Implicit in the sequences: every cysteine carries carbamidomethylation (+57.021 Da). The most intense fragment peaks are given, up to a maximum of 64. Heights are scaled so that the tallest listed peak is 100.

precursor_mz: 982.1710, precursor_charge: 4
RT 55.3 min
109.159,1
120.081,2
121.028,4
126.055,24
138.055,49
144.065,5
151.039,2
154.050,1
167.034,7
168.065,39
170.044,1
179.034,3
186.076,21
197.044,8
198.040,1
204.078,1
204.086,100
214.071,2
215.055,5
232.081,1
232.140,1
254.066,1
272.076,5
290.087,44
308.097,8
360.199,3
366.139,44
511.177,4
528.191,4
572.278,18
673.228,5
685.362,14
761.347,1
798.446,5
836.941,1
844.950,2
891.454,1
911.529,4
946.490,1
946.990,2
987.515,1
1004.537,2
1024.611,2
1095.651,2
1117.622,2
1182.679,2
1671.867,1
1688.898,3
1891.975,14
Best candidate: YTGN[Glycan:HexNAc4Hex5NeuGc2]ASALLILPDQGR 90%
Formula: C158H257N27O87; Calculated mass: 3924.6516 Da; Error: +0.8 ppm; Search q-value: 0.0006; Protein's organism: Mus musculus; Measured neutral mass: 3924.655 Da
What each peak is:
232.140	y(2)
360.199	y(3)
572.278	y(5)
685.362	y(6)
798.446	y(7)
911.529	y(8)
1024.611	y(9)
1095.651	y(10)
1182.679	y(11)
891.454	b(9)
1004.537	b(10)
1117.622	b(11)
761.347	b(8)-17
987.515	b(10)-17
138.055	HexNAc fragment oxonium
144.065	HexNAc fragment oxonium
168.065	HexNAc-2H2O oxonium
186.076	HexNAc-H2O oxonium
204.086	HexNAc oxonium
290.087	NeuGc-H2O oxonium
308.097	NeuGc oxonium
366.139	HexHexNAc oxonium
528.191	Hex2HexNAc oxonium
844.950	Y0^2+
946.490	Y1^2+
1688.898	Y0
1891.975	Y1
946.990	Y1^2+ iso1

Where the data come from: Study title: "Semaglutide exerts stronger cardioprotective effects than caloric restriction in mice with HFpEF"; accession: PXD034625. Source organism: Mus musculus. Experimental condition: material: blood plasma. The digest was prepared with trypsin. Fragmented using HCD.